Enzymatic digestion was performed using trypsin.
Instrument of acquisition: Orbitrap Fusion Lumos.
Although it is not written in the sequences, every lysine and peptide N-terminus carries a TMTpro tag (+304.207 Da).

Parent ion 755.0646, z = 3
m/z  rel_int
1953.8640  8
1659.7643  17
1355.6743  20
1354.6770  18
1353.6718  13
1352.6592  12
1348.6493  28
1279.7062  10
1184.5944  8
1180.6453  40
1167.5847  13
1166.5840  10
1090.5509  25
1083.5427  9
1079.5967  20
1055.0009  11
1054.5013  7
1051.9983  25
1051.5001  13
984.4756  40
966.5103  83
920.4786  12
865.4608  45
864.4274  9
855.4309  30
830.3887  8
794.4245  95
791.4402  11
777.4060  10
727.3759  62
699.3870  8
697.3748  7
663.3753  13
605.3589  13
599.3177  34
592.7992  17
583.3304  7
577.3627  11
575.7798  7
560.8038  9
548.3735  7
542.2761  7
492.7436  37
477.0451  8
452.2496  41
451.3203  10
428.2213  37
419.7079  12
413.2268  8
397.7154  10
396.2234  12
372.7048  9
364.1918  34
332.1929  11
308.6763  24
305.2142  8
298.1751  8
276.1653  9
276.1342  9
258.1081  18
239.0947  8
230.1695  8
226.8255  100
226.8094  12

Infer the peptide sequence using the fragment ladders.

The precursor appears at m/z 755.0646 with charge 3+; its neutral mass is 2262.172 Da.

y ladder as read from the C-terminus, with water plus a proton (19.018) as the base:
y2 276.1653: +257.1475 = perhaps R + T (order unknown)
y3 413.2268: +137.0615 = H
y5 583.3304: +170.1036 = perhaps A + V, or G + L/I (order unknown)
y6 697.3748: +114.0444 = N
y7 794.4245: +97.0497 = P
y8 865.4608: +71.0363 = A
y9 966.5103: +101.0495 = T
y10 1079.5967: +113.0864 = L/I
y11 1180.6453: +101.0486 = T
y12 1279.7062: +99.0609 = V
Taking the last y ion from MH+ leaves 983.47 = residues not identified by this step

In the b series, reading runs from the N-terminus and begins at a proton (1.007):
b1 452.2496: +451.2423 = M(+15.99) with the terminal +304.21
b2 599.3177: +147.0681 = F
b3 727.3759: +128.0582 = Q
b4 855.4309: +128.0550 = Q
b5 984.4756: +129.0447 = E
b6 1083.5427: +99.0671 = V
b7 1184.5944: +101.0517 = T

Reading, N- to C-terminus: M(ox)FQQEVTLTAPN[170.1036]H[257.1475] (unresolved stretches are given as masses). Any L could be I.

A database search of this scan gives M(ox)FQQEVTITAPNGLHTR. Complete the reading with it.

Gap 170.1036 -> GL (170.106)
Gap 257.1475 -> TR (257.149)
The peptide's calculated mass is 2262.175 Da.

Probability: 0.99
Explained peaks:
m/z 794.42: y7
m/z 966.51: y9
m/z 727.38: b3
m/z 865.46: y8
m/z 452.25: b1
m/z 984.48: b5
m/z 1180.65: y11
m/z 599.32: b2
m/z 855.43: b4
m/z 1079.60: y10
m/z 258.11: int. QE
m/z 1167.58: b7-H2O M+1
m/z 663.38: b3-CH4SO
m/z 920.48: b5-CH4SO
m/z 791.44: b4-CH4SO
m/z 397.72: y7++
m/z 1166.58: b7-H2O
m/z 1279.71: y12
m/z 777.41: y7-NH3
m/z 276.17: y2
m/z 276.13: int. FQ
m/z 1083.54: b6
m/z 413.23: y3
m/z 699.39: a3
m/z 305.21: tag ion
m/z 1184.59: b7
m/z 697.37: y6
m/z 583.33: y5